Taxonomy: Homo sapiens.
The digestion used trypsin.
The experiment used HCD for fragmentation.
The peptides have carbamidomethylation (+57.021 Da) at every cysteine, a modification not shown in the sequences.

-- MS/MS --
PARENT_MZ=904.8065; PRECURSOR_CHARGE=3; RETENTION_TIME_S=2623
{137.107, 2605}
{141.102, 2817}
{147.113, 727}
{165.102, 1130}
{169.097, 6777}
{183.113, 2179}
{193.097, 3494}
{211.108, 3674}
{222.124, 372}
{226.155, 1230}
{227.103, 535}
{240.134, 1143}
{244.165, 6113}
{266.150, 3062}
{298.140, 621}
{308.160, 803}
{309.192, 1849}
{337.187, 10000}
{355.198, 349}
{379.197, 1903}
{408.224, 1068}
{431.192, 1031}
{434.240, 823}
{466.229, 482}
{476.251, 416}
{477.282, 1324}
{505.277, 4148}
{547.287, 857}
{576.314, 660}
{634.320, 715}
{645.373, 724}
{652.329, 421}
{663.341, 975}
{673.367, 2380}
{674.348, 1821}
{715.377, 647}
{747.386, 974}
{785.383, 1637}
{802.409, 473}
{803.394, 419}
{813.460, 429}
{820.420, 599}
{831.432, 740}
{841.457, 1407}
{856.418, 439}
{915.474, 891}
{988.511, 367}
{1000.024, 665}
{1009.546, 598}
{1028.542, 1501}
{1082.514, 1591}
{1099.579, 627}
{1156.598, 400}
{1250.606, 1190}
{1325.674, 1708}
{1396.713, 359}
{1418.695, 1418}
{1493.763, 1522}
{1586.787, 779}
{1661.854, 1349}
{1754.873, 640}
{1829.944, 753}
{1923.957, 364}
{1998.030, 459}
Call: [Acetyl]-PAPAPAPAPAPAPAPAPEAPKEPAFDPK (prob. 0.99)
Formula: C127H190N30O36; Calculated monoisotopic mass: 2711.3959 Da; Protein: Myosin light chain 4 (MYL4, P12829); Protein positions: 15-42; Species: Homo sapiens; Measured neutral mass: 2711.398 Da
Peaks accounted for: 337.187 = int APAP | 244.165 = y(2) | 505.277 = int PAPAPA | 211.108 = b(2) | 193.097 = b(2)-18 | 266.150 = int PAP | 183.113 = a(2) | 379.197 = b(4) | 674.348 = y(6) | 1325.674 = y(12) | 785.383 = y(7)-18 | 1493.763 = y(14) | 1028.542 = y(9) | 1661.854 = y(16) | 226.155 = y(2)-18 | 240.134 = int APA | 431.192 = int PAFD | 663.341 = y(12)^2 | 747.386 = y(14)^2 | 915.474 = y(18)^2 | 547.287 = b(6) | 434.240 = int PAPAP | 308.160 = b(3) | 1829.944 = y(18) | 831.432 = y(16)^2 | 147.113 = y(1) | 715.377 = b(8) | 1099.579 = y(10) | 298.140 = int APE | 466.229 = int PAPEA | 1998.030 = y(20) | 652.329 = int PEAPKE | 803.394 = y(7) | 476.251 = b(5) | 1396.713 = y(13) | 355.198 = int PKE